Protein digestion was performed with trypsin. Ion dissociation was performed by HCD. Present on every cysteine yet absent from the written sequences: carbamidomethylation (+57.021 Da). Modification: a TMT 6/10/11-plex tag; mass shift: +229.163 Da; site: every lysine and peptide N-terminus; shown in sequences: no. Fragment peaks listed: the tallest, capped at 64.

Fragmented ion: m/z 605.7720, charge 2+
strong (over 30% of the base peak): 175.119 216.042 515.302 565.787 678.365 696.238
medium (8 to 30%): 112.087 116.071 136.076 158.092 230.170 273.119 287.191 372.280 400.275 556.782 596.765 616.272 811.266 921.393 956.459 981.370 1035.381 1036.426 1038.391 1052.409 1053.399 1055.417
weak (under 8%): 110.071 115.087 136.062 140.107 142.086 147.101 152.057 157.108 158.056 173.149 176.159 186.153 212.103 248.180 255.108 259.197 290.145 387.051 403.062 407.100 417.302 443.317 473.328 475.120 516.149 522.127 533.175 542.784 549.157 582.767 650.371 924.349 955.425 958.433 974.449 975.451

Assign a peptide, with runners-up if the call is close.
GIDYY[Phospho]DR
Estimated probability: 99%
Runners-up: none

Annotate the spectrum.
112.087 -> R-NH3 immonium, 136.076 -> Y immonium, 157.108 -> y1-H2O, 158.092 -> y1-NH3, 175.119 -> y1, 216.042 -> Y(ph) immonium, 230.170 -> intact tag, 259.197 -> a1, 273.119 -> y2-NH3, 287.191 -> b1, 290.145 -> y2, 372.280 -> a2, 400.275 -> b2, 407.100 -> YY[Phospho] internal, 515.302 -> b3, 516.149 -> y3-NH3, 522.127 -> DYY[Phospho] internal, 533.175 -> y3, 556.782 -> p-H3PO4^2, 596.765 -> p-H2O^2, 650.371 -> a4, 678.365 -> b4, 696.238 -> y4, 811.266 -> y5, 921.393 -> b5, 924.349 -> y6, 1036.426 -> b6

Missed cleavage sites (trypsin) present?
None present.

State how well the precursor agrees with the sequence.
A theoretical m/z of 605.7708 puts the error at +2.0 ppm.